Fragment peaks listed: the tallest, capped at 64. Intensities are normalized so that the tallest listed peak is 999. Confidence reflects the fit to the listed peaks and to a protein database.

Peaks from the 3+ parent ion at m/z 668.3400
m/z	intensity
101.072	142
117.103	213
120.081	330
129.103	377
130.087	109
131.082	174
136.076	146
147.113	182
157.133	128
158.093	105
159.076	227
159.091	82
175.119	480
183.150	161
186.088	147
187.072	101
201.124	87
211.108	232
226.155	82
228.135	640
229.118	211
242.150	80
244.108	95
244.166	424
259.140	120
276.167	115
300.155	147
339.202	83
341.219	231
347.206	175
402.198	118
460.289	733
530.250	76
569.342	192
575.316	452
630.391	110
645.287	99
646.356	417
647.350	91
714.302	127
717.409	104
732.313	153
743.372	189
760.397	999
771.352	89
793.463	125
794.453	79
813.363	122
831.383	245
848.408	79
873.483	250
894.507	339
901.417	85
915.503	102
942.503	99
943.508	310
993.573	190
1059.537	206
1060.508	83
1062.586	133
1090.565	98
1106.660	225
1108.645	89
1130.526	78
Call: ASDDKQSVLDALNADLATR
Match probability: 99%
Close rivals: -
Calculated monoisotopic mass: 2001.9967 Da
Bond coverage: 14 of 18
Organism: Neurospora crassa
Observed mass: 2001.998 Da
Stretches of unproven order: A1-S2, D3-Q6
Ion assignments: 101.072 Imm-Q, 131.082 a_2, 158.093 y_1-NH3, 159.076 b_2, 175.119 y_1, 186.088 internal-NA, 187.072 internal-DA, 201.124 internal-LD-CO, 228.135 internal-LN, 229.118 internal-LD, 259.140 y_2-NH3, 276.167 y_2, 300.155 internal-LDA, 347.206 y_3, 460.289 y_4, 530.250 b_10^2+, 575.316 y_5, 645.287 b_6, 646.356 y_6, 714.302 b_7-H2O, 732.313 b_7, 743.372 y_7-NH3, 760.397 y_7, 813.363 b_8-H2O, 831.383 b_8, 873.483 y_8, 1059.537 y_10, 1130.526 b_11

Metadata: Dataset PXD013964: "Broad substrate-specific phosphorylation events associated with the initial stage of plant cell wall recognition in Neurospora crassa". Organism of origin: Neurospora crassa. Experimental condition: strain: FGSC 2489; genotype: wild type; medium: Vogel's salts, pre-grown on 2% sucrose; treatment: D-galacturonic acid + L-rhamnose; dose: 1 mM each; time: 2 minute. Proteins were subjected to digestion with trypsin. Tandem mass spectra were obtained on Q Exactive.